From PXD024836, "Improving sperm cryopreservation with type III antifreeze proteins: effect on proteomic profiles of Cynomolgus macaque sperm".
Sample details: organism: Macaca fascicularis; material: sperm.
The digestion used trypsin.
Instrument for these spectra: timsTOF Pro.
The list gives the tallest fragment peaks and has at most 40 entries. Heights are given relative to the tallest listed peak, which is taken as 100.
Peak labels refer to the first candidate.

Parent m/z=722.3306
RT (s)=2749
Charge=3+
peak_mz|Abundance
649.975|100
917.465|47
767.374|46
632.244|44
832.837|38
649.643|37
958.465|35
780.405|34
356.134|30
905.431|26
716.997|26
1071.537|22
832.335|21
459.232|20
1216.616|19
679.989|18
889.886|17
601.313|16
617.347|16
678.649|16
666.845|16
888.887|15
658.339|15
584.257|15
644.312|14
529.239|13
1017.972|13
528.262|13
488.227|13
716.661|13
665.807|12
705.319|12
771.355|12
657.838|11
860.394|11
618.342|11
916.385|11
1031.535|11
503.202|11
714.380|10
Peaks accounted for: 617.347 [y5]; 780.405 [y6 +Y]; 917.465 [y7 +H]; 459.232 [y7^2+]; 767.374 [y12^2+]; 905.431 [y14^2+ +FE]; 649.643 [y15^3+ +H]; 678.649 [y16^3+ +S]; 356.134 [b3 +MSH]; 503.202 [b4 +F]; 632.244 [b5 +E]; 832.335 [b13^2+]; 888.887 [b14^2+ +L]; 716.661 [prec-NH3^3+]; 716.997 [prec-NH3^3+ iso1]; 832.837 [b13^2+ iso1]
Sequence: MSHFEPNEYIHYDLLEK
Confidence: 99%
Modified residues: none
Chemical formula: C99H141N23O30S
Mass error: -10.9 ppm
Matched intensity: 50%
Neutral mass: 2163.970 Da